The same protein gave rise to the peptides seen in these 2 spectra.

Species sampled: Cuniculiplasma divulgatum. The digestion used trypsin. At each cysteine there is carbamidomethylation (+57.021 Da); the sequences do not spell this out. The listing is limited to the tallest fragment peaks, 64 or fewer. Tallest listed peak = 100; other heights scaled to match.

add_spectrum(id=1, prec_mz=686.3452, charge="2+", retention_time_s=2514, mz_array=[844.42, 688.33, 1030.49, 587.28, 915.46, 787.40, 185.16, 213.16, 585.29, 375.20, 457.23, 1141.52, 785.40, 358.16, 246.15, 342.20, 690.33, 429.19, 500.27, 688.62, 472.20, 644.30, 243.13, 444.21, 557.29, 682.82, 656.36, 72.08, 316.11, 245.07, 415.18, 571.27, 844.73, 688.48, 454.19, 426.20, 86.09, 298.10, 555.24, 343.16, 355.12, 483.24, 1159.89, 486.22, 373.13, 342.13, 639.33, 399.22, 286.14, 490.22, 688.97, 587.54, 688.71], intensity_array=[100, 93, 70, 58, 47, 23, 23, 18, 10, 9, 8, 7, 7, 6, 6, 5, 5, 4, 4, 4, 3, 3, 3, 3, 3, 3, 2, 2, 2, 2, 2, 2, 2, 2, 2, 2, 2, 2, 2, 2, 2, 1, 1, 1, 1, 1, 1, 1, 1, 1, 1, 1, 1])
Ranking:
1. VLEDAGVTPDEAR (confidence 99%)
Fragment assignments: a2 = 185.16; b2 = 213.16; internal ED = 245.07; y2 = 246.15; internal EDA-18 = 298.10; internal EDA = 316.11; internal PDE = 342.13; b3 = 342.20; internal LED = 358.16; internal EDAG = 373.13; y3 = 375.20; b4 = 457.23; y4 = 490.22; a6 = 557.29; y11-18^2 = 571.27; b6 = 585.29; y5 = 587.28; y6 = 688.33; b8 = 785.40; y7 = 787.40; y8 = 844.42; y9 = 915.46; y10 = 1030.49; y11-18 = 1141.52

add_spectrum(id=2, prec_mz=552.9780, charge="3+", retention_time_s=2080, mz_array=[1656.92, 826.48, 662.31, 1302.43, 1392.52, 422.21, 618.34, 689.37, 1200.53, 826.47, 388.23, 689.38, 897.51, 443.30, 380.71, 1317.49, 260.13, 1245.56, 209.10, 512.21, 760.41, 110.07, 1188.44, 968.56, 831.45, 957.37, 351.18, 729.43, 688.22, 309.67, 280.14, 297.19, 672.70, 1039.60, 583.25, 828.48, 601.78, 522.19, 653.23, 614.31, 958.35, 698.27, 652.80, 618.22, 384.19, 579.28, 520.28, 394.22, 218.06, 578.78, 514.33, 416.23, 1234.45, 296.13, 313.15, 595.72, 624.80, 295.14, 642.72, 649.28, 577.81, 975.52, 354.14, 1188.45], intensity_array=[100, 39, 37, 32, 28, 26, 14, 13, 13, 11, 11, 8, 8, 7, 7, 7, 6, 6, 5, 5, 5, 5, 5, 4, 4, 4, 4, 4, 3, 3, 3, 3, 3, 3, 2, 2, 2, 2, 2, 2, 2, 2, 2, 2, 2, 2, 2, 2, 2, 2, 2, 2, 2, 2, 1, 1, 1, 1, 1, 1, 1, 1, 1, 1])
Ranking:
1. HAAAAPVAAAPSQAPAKK (confidence 99%)
Fragment assignments: b2 = 209.10; b6^2 = 260.13; b3 = 280.14; internal PAK = 297.19; b7^2 = 309.67; b4 = 351.18; b9^2 = 380.71; internal APSQ = 384.19; a5 = 394.22; b10^2 = 416.23; b5 = 422.21; y4 = 443.30; y5 = 514.33; b7 = 618.34; b8 = 689.38; y7 = 729.43; b9 = 760.41; y8 = 826.48; b10 = 831.45; y9 = 897.51; y10 = 968.56; y11 = 1039.60; precursor = 1656.92

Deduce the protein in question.
Large ribosomal subunit protein P1 (rpl12, A0A1N5SIB9).

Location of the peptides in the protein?
VLEDAGVTPDEAR (25-37), HAAAAPVAAAPSQAPAKK (56-73).

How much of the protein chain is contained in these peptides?
Out of 101 residues, 31; that is 31%.